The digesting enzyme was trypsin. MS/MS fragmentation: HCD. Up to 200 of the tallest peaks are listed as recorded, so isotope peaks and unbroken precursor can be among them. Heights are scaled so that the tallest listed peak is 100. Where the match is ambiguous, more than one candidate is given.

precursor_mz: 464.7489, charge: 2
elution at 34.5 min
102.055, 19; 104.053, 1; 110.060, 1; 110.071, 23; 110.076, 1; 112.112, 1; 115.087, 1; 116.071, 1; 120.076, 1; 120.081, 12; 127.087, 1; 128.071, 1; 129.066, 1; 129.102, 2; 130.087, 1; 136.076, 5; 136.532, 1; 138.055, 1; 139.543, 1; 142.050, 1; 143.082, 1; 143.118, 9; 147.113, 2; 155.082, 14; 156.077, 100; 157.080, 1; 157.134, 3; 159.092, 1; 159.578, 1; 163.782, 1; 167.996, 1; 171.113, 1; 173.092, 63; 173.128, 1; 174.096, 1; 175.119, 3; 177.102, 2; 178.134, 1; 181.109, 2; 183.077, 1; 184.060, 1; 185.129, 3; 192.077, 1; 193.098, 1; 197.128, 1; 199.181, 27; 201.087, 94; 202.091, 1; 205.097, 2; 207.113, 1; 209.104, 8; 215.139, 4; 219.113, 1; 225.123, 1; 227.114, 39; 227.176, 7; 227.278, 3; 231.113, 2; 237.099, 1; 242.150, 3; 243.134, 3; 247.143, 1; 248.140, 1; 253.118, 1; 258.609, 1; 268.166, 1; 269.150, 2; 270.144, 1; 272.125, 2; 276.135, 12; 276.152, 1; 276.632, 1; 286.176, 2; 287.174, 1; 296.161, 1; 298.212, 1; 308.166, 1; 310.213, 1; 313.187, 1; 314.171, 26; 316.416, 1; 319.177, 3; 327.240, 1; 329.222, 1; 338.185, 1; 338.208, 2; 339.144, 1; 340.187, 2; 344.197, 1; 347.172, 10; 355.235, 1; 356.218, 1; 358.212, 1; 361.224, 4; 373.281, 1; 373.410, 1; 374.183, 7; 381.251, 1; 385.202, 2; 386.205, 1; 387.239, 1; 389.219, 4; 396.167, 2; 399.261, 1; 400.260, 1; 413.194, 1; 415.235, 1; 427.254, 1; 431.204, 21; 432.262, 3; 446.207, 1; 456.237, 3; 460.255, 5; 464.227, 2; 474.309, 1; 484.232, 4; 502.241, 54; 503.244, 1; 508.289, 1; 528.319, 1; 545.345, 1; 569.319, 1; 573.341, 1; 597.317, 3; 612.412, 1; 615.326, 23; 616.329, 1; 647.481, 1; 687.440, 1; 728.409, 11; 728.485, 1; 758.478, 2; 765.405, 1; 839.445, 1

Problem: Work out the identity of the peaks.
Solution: 102.055 = imm(E), 110.071 = imm(H), 120.081 = imm(F), 129.066 = internal AG, 156.077 = y1, 157.080 = y1 M+1, 157.134 = internal IA-CO, 173.092 = a2, 174.096 = a2 M+1, 177.102 = internal GF-CO, 183.077 = b2-H2O, 185.129 = internal IA, 199.181 = internal LI-CO, 201.087 = b2, 202.091 = b2 M+1, 205.097 = internal GF, 209.104 = y2-H2O, 215.139 = internal EL-CO, 219.113 = internal FA, 225.123 = internal EL-H2O, 227.114 = y2, 227.176 = internal LI, 242.150 = internal IAG, 243.134 = internal EL, 276.135 = internal AGF, 286.176 = a3, 296.161 = b3-H2O, 298.212 = internal LIA, 308.166 = y6^2, 314.171 = b3, 338.208 = internal ELI-H2O, 347.172 = internal AGFA, 355.235 = internal LIAG, 356.218 = internal ELI, 374.183 = y3, 389.219 = internal IAGF, 399.261 = a4, 413.194 = y4-H2O, 427.254 = b4, 431.204 = y4, 456.237 = p-NH3^2, 502.241 = y5, 503.244 = y5 M+1, 615.326 = y6, 616.329 = y6 M+1, 728.409 = y7, 839.445 = y8-H2O

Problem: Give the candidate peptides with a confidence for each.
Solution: {"AELIAGFAH": 0.99}

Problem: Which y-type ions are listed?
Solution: y1, y2, y3, y4, y5, y6 and y7.

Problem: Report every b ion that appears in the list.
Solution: b2, b3 and b4.